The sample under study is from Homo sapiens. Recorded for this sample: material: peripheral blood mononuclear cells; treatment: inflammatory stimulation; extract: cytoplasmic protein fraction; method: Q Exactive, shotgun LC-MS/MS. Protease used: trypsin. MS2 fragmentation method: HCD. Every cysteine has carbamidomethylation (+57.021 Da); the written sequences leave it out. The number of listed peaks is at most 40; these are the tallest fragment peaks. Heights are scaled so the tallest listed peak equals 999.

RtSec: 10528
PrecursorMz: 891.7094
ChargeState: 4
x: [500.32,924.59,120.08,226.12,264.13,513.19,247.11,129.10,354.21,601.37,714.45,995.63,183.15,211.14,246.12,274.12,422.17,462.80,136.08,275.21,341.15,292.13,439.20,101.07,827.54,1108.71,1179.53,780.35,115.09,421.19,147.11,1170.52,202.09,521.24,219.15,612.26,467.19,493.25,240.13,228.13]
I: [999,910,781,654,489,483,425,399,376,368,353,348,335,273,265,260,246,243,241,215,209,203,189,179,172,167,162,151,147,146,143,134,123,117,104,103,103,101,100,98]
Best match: QYFVQWCADRNFTKPQDGDVIAPLITPQKK
Probability: 90%
Mods: only the fixed ones
Error: +1.5 ppm
Share of listed intensity explained: 85%
Taxon: Homo sapiens
Order taken from the database: Q1-Y2, V4-V20, P27-Q28
Fragment assignments: a1 (101.07); imm F (120.08); y1-H2O (129.10); imm Y (136.08); y1 (147.11); int(PL-CO) (183.15); int(PL) (211.14); int(PQ) (226.12); int(VQ) (228.13); a2 (264.13); b2-H2O (274.12); y2 (275.21); b2 (292.13); int(PQD) (341.15); int(KPQ) (354.21); b3-H2O (421.19); b3-NH3 (422.17); b3 (439.20); y8^2 (462.80); y4 (500.32); int(PQDGD) (513.19); b4-NH3 (521.24); y5 (601.37); int(PQDGDV) (612.26); y6 (714.45); y7 (827.54); y8 (924.59); y9 (995.63); y10 (1108.71); b19-NH3^2 (1170.52)